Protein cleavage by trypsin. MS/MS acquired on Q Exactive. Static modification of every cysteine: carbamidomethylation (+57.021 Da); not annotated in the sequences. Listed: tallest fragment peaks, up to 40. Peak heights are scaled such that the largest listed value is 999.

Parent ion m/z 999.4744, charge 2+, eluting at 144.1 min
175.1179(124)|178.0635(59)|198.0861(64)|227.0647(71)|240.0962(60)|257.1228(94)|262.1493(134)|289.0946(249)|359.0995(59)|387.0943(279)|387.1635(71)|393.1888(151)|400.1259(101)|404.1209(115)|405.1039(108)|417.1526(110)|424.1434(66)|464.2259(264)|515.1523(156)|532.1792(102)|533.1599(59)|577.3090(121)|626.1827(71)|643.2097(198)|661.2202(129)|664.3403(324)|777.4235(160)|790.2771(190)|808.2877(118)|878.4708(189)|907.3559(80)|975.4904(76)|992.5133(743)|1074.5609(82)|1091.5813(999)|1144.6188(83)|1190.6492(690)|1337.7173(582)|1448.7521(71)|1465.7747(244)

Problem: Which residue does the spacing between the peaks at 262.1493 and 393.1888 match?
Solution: The match is methionine (M): gap 131.0395, residue mass 131.0405.

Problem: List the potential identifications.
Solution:
* EDCQQFVVNTLSLAMSR [confident]

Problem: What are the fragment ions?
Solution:
* 175.1179 = y1
* 227.0647 = b2-H2O
* 257.1228 = internal QQ
* 262.1493 = y2
* 289.0946 = internal CQ
* 387.0943 = b3-H2O
* 393.1888 = y3
* 404.1209 = internal DCQ
* 405.1039 = b3
* 417.1526 = internal CQQ
* 464.2259 = y4
* 515.1523 = b4-H2O
* 532.1792 = internal DCQQ
* 533.1599 = b4
* 577.3090 = y5
* 643.2097 = b5-H2O
* 661.2202 = b5
* 664.3403 = y6
* 777.4235 = y7
* 790.2771 = b6-H2O
* 808.2877 = b6
* 878.4708 = y8
* 907.3559 = b7
* 975.4904 = y9-NH3
* 992.5133 = y9
* 1074.5609 = y10-NH3
* 1091.5813 = y10
* 1190.6492 = y11
* 1337.7173 = y12
* 1448.7521 = y13-NH3
* 1465.7747 = y13

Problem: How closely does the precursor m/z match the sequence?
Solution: Calculated m/z: 999.4746; error: -0.2 ppm.

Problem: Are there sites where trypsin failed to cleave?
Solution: No.